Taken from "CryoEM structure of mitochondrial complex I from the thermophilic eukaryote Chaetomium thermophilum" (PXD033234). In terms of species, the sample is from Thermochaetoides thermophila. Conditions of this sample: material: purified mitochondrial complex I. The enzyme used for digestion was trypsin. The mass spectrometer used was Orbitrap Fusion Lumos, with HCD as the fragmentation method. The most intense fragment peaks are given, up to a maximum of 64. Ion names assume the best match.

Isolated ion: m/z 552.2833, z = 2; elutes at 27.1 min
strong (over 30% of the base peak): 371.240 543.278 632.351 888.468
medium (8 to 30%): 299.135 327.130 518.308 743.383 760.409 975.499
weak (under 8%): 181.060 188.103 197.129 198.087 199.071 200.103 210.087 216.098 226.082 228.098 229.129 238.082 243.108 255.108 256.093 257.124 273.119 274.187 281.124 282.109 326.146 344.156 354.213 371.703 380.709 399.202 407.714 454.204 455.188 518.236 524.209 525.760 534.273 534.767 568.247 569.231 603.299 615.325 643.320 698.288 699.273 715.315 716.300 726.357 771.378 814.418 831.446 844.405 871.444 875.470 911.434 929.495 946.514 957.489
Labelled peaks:
274.187	y2 +VR
371.240	y3 +P
518.308	y4 +F
632.351	y5 +N
760.409	y6 +Q
380.709	y6^2
831.446	y7 +A
888.468	y8 +G
975.499	y9 +S
216.098	b2 +QS
273.119	b3 +G
344.156	b4 +A
354.213	y3-NH3
615.325	y5-NH3
743.383	y6-NH3
814.418	y7-NH3
407.714	y7-NH3^2
871.444	y8-NH3
957.489	y9-H2O
198.087	b2-H2O
199.071	b2-NH3
255.108	b3-H2O
256.093	b3-NH3
326.146	b4-H2O
327.130	b4-NH3
454.204	b5-H2O
455.188	b5-NH3
568.247	b6-H2O
569.231	b6-NH3
715.315	b7-H2O
716.300	b7-NH3
911.434	b9-H2O
188.103	a2
543.278	parent-H2O^2
197.129	int(PV)
200.103	int(AQ)
243.108	int(QN)
257.124	int(GAQ)
Interpretation: QSGAQNFPVR (secure)
PTMs: none
Elemental formula: C47H74N16O15
Calculated mass: 1102.5520 Da
Precursor error: +0.1 ppm
Matched intensity: 87%
Backbone bonds with an ion: 8 of 9
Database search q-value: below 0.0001
From protein: Putative dynein intermediate chain protein (CTHT_0056990, G0SCF1)
Position in protein: 203-212
Species: Chaetomium thermophilum
Precursor neutral mass: 1102.552 Da
Order not shown by the fragments: V9-R10